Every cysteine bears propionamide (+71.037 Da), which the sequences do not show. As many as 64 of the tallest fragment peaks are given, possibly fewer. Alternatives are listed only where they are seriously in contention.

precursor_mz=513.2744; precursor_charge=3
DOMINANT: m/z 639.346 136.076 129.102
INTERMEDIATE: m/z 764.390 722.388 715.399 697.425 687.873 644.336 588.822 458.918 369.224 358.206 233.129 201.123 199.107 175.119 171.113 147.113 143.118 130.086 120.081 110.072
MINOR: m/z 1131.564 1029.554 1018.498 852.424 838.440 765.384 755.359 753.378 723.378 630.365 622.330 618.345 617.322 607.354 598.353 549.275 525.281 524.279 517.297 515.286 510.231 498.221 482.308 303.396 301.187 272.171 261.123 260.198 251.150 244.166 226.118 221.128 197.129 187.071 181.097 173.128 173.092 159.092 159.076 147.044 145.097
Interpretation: YPTFQDRPVSSLK - 99%
PTMs: none
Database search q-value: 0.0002
Taxon: Homo sapiens
Observed mass: 1536.801 Da
Order not fixed by the main ion series: Q5-S11
Fragment matches: 120.081: immonium F; 129.102: y1-H2O; 130.086: y1-NH3; 136.076: immonium Y; 147.113: y1; 171.113: int(PT-CO); 173.128: int(SL-CO); 181.097: int(PT-H2O); 197.129: int(PV); 199.107: int(PT); 201.123: int(SL); 233.129: a2; 260.198: y2; 261.123: b2; 458.918: y12^3+; 515.286: y9^2+; 588.822: y10^2+; 639.346: y11^2+; 687.873: y12^2+

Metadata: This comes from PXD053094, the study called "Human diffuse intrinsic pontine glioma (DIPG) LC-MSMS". Sample species: Homo sapiens. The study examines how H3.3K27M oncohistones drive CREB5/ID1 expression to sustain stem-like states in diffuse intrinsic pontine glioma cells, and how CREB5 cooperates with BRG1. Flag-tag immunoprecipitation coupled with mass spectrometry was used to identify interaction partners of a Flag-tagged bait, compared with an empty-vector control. Protease for the digest: trypsin. Tandem mass spectra were obtained on Q Exactive HF by means of HCD fragmentation.